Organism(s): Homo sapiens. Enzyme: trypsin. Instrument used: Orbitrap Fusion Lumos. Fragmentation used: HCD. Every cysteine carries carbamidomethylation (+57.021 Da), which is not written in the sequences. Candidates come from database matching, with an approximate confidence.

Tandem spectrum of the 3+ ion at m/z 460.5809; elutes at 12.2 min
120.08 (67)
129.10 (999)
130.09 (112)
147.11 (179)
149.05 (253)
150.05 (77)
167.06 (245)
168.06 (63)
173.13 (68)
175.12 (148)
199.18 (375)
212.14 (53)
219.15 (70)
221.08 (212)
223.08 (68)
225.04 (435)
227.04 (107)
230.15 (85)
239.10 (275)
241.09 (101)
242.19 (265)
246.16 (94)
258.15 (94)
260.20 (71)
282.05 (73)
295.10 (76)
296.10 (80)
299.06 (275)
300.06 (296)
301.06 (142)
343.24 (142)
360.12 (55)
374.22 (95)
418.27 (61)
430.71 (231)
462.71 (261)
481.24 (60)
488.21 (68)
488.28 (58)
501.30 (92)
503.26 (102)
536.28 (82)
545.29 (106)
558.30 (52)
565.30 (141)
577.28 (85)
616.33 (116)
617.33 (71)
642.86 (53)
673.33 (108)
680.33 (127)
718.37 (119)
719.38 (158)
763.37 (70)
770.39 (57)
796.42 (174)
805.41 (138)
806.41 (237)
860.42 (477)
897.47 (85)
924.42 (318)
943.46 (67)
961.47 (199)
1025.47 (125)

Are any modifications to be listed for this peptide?
Yes, namely oxidation on M6 and oxidation on M8.

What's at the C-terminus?
Lysine (K)

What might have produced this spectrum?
{"IIKTPM[Oxidation]DM[Oxidation]GTIK": "99%"}

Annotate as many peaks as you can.
147.11 -> y1 | 260.20 -> y2 | 418.27 -> y4 | 565.30 -> y5 | 680.33 -> y6 | 924.42 -> y8 | 462.71 -> y8²⁺ | 1025.47 -> y9 | 577.28 -> y10²⁺ | 129.10 -> y1-H2O | 130.09 -> y1-NH3 | 242.19 -> y2-H2O | 343.24 -> y3-H2O | 501.30 -> y5-CH4SO | 616.33 -> y6-CH4SO | 763.37 -> y7-CH4SO | 860.42 -> y8-CH4SO | 430.71 -> y8-CH4SO²⁺ | 961.47 -> y9-CH4SO | 545.29 -> y10-CH4SO²⁺ | 199.18 -> a2 | 360.12 -> PM[Oxidation]D internal

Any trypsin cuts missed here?
Uncut after K3; total 1.